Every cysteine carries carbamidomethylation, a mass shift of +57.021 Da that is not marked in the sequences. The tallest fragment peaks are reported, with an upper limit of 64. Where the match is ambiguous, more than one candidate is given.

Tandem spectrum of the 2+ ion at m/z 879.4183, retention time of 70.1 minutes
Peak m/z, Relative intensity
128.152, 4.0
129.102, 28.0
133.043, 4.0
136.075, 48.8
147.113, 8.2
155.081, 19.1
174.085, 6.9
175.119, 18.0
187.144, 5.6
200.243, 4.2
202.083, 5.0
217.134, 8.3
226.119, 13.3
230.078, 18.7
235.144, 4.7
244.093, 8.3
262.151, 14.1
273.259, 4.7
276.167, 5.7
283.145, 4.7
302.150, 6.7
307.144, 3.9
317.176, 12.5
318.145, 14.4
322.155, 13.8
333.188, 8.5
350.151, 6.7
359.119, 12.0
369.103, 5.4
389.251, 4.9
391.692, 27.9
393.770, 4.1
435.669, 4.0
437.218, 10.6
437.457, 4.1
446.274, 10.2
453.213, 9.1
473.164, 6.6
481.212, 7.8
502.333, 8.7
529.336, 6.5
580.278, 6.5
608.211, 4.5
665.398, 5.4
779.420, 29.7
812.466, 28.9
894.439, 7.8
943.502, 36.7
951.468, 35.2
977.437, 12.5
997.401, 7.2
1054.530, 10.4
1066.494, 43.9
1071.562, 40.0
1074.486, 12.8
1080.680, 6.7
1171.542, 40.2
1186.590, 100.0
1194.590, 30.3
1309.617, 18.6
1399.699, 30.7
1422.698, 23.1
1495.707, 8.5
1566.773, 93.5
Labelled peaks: 175.119 (y1 +R) | 276.167 (y2 +T) | 389.251 (y3 +I) | 502.333 (y4 +I) | 665.398 (y5 +Y) | 812.466 (y6 +F) | 943.502 (y7 +M) | 1071.562 (y8 +Q) | 1186.590 (y9 +D) | 1399.699 (y11 +NV) | 230.078 (b2 +ND) | 359.119 (b3 +E) | 473.164 (b4 +N) | 1054.530 (y8-NH3) | 202.083 (a2) | 136.075 (imm Y)
Possible identities:
1. NDENVDQMFYIITR | probable
Modifications: none
Molecular formula: C76H116N20O26S
Monoisotopic mass: 1756.8090 Da
Precursor error: +7.4 ppm
Intensity explained: 36%
Bonds covered: 12 of 13
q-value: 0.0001
Stretches of unproven order: N1-D2
Probable co-eluting peptide: FPGYYVAGDGSVLDKDGDFWITGR, 3+, precursor 879.09. Ions: 302.150 (b3) | 333.188 (y3) | 446.274 (y4) | 779.420 (y6) | 951.468 (y8) | 1066.494 (y9) | 1194.590 (y10) | 1309.617 (y11) | 1422.698 (y12)

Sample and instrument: Organism: Schistosoma mansoni. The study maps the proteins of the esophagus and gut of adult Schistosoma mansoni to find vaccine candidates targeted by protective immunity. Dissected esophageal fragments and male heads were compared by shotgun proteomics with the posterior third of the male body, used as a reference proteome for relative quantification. Recorded for this sample: material: esophageal fragment; time: adult, 45 days after mouse infection. Digestion: trypsin.